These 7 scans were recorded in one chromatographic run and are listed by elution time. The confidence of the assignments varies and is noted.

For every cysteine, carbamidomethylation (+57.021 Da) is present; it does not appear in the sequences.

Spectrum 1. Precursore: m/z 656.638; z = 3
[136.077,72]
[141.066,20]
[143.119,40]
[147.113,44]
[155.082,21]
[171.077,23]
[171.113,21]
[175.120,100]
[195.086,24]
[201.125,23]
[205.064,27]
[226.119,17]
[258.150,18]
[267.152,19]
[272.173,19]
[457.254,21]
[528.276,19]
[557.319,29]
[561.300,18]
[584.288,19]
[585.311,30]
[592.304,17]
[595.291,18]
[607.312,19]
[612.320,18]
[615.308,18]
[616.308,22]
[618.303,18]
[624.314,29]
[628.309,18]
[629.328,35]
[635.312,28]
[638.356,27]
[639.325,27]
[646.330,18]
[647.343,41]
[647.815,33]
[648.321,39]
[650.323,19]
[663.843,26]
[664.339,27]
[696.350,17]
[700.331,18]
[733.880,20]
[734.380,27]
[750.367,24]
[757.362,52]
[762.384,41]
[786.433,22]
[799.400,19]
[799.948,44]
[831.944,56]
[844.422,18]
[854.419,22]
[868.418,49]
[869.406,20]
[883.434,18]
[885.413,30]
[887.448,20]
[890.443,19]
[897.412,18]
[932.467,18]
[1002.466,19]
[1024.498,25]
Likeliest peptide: FFEAAAGSGSSAGAGDGAGPQR
Posterior probability: 90%
Intensity explained: 16%
Ion assignments: 175.12 y1, 757.36 y8, 585.31 y6, 885.41 y10, 457.25 y4, 267.15 a2, 700.33 y7

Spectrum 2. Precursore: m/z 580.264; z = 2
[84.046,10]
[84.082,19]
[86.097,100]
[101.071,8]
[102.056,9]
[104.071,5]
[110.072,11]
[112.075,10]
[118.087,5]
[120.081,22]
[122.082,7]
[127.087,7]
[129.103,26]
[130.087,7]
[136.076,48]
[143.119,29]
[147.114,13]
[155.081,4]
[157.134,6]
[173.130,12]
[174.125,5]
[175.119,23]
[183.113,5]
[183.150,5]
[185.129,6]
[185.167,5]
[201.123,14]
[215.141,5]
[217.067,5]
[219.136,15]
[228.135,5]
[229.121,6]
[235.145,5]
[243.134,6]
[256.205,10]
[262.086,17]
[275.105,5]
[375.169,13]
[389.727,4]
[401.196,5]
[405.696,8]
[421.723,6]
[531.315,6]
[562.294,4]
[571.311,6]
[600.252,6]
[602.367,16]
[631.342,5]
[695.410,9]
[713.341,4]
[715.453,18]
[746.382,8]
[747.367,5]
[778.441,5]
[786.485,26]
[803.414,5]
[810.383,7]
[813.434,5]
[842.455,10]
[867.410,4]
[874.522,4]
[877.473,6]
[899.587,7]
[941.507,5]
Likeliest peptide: (+42.01)-SYGPLDM(+15.99)YR
Posterior probability: 99%
Intensity explained: 31%
Ion assignments: 86.10 imm L/I, 136.08 imm Y, 175.12 y1, 102.06 a1, 405.70 y6 2+, 810.38 y6, 600.25 y4, 803.41 y7-CH4SO, 275.11 b2-H2O, 867.41 y7, 713.34 y5
Probable co-eluting peptide: M(+15.99)NLAIALTAAR, charge 2, m/z 580.83; its peaks: 262.09 b2, 375.17 b3, 602.37 y6, 715.45 y7, 786.49 y8

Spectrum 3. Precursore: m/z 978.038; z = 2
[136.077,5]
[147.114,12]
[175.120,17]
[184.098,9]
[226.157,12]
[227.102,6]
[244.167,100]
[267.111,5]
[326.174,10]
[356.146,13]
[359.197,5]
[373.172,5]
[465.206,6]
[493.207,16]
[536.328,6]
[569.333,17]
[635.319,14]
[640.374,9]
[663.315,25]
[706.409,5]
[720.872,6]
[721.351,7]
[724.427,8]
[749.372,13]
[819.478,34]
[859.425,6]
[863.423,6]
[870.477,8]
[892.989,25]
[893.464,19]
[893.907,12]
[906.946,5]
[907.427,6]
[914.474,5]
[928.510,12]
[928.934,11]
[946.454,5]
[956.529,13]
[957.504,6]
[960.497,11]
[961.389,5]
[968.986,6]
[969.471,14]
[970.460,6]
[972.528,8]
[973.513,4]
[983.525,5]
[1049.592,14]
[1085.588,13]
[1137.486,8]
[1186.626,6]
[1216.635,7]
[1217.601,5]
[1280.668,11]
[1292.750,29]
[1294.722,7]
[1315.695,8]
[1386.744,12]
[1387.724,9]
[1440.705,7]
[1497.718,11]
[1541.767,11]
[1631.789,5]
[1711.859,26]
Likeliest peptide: MVACRAIGILSRFSAFR
Posterior probability: 90%
Intensity explained: 6%
Ion assignments: 175.12 y1, 1085.59 b10, 972.53 b9, 859.43 b8, 983.53 y8

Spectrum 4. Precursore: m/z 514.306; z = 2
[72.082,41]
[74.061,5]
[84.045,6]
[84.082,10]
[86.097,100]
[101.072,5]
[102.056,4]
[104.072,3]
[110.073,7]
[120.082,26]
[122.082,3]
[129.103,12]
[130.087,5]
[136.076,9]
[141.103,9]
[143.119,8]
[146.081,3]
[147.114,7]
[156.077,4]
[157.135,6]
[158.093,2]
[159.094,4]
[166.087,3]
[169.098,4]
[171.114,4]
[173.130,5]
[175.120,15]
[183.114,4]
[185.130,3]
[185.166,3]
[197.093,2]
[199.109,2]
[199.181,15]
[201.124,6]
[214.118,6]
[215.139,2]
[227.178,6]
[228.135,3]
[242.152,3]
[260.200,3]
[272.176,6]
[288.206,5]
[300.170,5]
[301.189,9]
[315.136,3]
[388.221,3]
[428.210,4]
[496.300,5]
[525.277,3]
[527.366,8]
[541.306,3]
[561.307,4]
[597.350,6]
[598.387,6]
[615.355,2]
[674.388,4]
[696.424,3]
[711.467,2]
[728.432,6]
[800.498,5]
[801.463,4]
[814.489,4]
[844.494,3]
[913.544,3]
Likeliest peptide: LWLNISPGK
Posterior probability: 95%
Intensity explained: 36%
Ion assignments: 86.10 imm L/I, 129.10 y1-H2O, 84.08 imm K-NH3, 301.19 y3, 147.11 y1, 272.18 a2, 728.43 y7, 130.09 y1-NH3, 300.17 b2, 159.09 imm W, 388.22 y4, 242.15 y5-H2O 2+, 615.36 y6

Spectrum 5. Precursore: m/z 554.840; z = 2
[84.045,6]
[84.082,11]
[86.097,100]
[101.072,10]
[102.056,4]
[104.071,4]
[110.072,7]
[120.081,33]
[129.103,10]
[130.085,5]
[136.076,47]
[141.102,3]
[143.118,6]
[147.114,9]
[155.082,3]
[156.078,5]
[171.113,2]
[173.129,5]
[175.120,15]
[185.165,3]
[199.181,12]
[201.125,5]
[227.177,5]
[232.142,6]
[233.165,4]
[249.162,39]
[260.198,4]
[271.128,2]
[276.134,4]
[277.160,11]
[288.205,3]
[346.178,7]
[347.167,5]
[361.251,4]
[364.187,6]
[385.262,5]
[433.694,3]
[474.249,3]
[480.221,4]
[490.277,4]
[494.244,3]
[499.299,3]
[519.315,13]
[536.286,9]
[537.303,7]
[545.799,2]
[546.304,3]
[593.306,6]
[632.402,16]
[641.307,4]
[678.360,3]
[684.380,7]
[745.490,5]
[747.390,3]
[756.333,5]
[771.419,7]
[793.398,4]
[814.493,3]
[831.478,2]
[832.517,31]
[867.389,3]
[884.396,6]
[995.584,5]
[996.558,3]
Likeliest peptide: LYSILGTTLK
Posterior probability: 99%
Intensity explained: 63%
Ion assignments: 86.10 imm L/I, 136.08 imm Y, 249.16 a2, 832.52 y8, 632.40 y6, 519.32 y5, 199.18 int. IL-CO, 84.08 imm K-NH3, 277.16 b2, 129.10 y1-H2O, 147.11 y1, 346.18 b3-H2O, 143.12 int. LG-CO, 364.19 b3, 995.58 y9, 745.49 y7, 173.13 int. SI-CO, 201.13 int. SI, 227.18 int. IL, 130.09 y1-NH3, 361.25 y3, 260.20 y2, 814.49 y8-H2O, 171.11 int. LG, 831.48 b8-H2O
Probable co-eluting peptide: DHINLPGFSGQNPLR, charge 3, m/z 555.63; its peaks: 175.12 y1, 288.21 y2, 385.26 y3, 480.22 b4, 499.30 y4, 593.31 b5, 684.38 y6, 771.42 y7

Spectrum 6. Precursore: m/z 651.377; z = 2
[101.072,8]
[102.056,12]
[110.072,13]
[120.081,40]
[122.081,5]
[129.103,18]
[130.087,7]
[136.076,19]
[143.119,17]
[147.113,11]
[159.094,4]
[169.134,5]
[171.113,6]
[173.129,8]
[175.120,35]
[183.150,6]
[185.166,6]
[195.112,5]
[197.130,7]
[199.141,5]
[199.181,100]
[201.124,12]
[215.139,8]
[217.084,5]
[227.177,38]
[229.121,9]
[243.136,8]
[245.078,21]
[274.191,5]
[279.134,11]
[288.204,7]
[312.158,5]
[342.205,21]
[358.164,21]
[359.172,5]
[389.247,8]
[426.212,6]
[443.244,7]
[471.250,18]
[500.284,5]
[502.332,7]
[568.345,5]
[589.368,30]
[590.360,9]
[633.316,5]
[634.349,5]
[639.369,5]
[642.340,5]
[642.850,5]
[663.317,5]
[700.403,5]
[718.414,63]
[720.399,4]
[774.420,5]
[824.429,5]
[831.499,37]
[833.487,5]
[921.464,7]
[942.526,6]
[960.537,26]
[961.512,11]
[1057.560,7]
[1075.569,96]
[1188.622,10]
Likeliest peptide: LLDEIESLTLR
Posterior probability: 99%
Intensity explained: 67%
Ion assignments: 199.18 a2, 1075.57 y9, 718.41 y6, 227.18 b2, 831.50 y7, 175.12 y1, 589.37 y5, 960.54 y8, 245.08 int. DE, 342.21 b3, 358.16 int. LDE, 471.25 b4, 201.12 int. SL, 102.06 imm E, 229.12 int. LD, 389.25 y3, 173.13 int. SL-CO, 243.14 int. EI, 215.14 int. LT, 288.20 y2, 1057.56 y9-H2O, 502.33 y4, 197.13 int. LT-H2O, 942.53 y8-H2O, 700.40 y6-H2O, 217.08 int. ES

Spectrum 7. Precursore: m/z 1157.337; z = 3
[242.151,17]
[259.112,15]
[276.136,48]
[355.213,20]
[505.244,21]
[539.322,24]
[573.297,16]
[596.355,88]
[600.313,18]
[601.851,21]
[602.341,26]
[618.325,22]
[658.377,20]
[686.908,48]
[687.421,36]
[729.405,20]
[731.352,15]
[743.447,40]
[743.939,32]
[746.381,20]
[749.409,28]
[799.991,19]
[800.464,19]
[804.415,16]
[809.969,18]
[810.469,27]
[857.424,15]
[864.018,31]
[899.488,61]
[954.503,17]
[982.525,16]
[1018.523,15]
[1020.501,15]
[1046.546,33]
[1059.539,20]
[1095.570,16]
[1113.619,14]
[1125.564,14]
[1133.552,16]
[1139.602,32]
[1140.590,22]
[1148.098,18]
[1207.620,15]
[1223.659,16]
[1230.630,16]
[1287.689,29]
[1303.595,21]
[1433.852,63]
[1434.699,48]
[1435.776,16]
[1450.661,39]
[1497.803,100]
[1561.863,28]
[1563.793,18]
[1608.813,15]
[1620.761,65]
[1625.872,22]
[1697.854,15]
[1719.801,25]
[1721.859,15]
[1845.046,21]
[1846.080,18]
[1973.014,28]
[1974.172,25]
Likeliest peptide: VFPPNLERPTLAIIGLIQPLGAIM(+15.99)PISELQGR
Posterior probability: 60%
Ion assignments: 1497.80 y14, 899.49 y8, 1046.55 y9, 1287.69 y12, 749.41 y14 2+, 1561.86 y15-CH4SO, 810.47 b15 2+ M+1, 1625.87 y15, 809.97 b15 2+, 1230.63 y11, 1608.81 y15-NH3

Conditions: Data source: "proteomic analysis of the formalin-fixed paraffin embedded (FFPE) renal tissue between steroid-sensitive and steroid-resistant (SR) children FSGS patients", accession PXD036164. Sample: Homo sapiens. Pediatric focal segmental glomerulosclerosis patients were compared by steroid response to find proteins and pathways linked to steroid resistance. Formalin-fixed paraffin-embedded renal biopsies from steroid-sensitive and steroid-resistant patients were profiled by label-free LC-MS/MS proteomics. Experimental condition: material: kidney biopsy, formalin-fixed paraffin-embedded; clinical group: focal segmental glomerulosclerosis (children). Peptides were produced with trypsin as the protease. The mass spectrometer used was Q Exactive HF, with HCD as the fragmentation method.